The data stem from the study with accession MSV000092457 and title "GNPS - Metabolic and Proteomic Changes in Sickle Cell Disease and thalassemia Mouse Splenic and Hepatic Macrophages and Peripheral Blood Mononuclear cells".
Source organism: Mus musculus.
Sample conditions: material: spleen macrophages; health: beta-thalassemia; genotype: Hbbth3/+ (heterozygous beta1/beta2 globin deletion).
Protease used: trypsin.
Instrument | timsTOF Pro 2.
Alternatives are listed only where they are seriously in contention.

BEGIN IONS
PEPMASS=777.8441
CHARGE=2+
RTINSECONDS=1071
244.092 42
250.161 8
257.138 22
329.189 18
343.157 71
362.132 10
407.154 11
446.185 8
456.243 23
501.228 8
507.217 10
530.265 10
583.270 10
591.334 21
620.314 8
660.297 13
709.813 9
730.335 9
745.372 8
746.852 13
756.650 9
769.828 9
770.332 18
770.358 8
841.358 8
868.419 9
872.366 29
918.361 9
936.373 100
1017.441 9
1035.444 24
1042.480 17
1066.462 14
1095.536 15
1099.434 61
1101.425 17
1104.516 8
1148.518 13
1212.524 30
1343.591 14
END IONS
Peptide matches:
  DQVIYPDSAEDM(ox)R (prob. 0.90)
Modifications: oxidation on M12; Elemental formula: C64H99N17O26S; Calculated mass: 1553.6668 Da; Precursor error: +4.4 ppm; Explained intensity: 48%; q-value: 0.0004; Residues the ladder does not order: D1-Q2, P6-R13
Fragment assignments:
y8 936.373
y9 1099.434
y10 1212.524
b2 244.092
b3 343.157
b4 456.243
y6-64 660.297
y8-18 918.361
y10-64 1148.518